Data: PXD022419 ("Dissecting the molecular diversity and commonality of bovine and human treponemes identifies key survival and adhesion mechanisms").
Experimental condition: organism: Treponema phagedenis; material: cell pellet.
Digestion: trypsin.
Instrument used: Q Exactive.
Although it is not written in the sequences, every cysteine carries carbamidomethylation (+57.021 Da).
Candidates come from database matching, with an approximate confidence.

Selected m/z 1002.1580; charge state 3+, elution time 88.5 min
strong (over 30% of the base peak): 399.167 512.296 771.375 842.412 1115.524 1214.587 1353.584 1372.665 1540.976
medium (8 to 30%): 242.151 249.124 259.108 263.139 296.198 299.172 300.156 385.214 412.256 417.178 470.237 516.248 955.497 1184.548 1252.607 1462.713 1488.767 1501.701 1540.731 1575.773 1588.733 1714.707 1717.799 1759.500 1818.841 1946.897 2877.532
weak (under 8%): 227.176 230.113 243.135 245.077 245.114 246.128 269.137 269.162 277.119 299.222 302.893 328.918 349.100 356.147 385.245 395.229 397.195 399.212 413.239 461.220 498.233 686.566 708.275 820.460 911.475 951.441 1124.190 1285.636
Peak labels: y3 +SHR at 399.212; y4 +L at 512.296; y7 +SGD at 771.375; y8 +A at 842.412; y9 +I at 955.497; y10 +C at 1115.524; y11 +V at 1214.587; y12 +A at 1285.636; y13 +S at 1372.665; y14 +E at 1501.701; y15 +S at 1588.733; y18 +ETQ at 1946.897; b2 +EF at 277.119; b2-H2O at 259.108; b4-H2O at 417.178; b5-H2O at 516.248; a2 at 249.124; int. LI at 227.176; int. TQ at 230.113; int. IE at 243.135; int. LAN at 299.172; int. TVLA at 385.245; int. LANL at 412.256
Suggested sequence: EFGTVLANLIETQSESAVCIASGDLSHR [probable, 90%]
Chemical formula: C127H206N36O46S
Theoretical neutral mass: 3003.4608 Da
Precursor mass error: -2.9 ppm
Matched intensity: 53%
Observed mass: 3003.452 Da